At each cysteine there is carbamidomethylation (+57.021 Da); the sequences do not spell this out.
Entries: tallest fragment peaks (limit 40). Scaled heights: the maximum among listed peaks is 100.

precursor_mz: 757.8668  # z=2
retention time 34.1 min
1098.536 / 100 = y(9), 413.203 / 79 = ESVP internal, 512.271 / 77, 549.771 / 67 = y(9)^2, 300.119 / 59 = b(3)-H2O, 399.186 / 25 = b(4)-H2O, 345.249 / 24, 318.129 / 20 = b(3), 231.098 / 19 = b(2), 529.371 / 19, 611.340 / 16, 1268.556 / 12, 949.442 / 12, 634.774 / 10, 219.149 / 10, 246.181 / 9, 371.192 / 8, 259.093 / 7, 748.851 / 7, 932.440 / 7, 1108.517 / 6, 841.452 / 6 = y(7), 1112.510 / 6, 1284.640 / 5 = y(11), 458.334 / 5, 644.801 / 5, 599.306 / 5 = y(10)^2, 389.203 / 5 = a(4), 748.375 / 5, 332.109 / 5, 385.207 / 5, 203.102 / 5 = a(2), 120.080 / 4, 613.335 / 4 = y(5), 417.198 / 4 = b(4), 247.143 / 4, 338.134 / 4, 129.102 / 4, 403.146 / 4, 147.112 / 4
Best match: TESVPCDINNPLR (90%)
Mods: only the fixed ones
Chemical formula: C62H103N19O23S
Calculated monoisotopic mass: 1513.7195 Da
Intensity explained: 59%
Precursor neutral mass: 1513.719 Da
Stretches of unproven order: T1-E2, P5-C6, D7-I8, N9-R13

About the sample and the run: Recorded for this sample: run type: standard. Which fragmentation method? HCD. Material: synthetic peptides.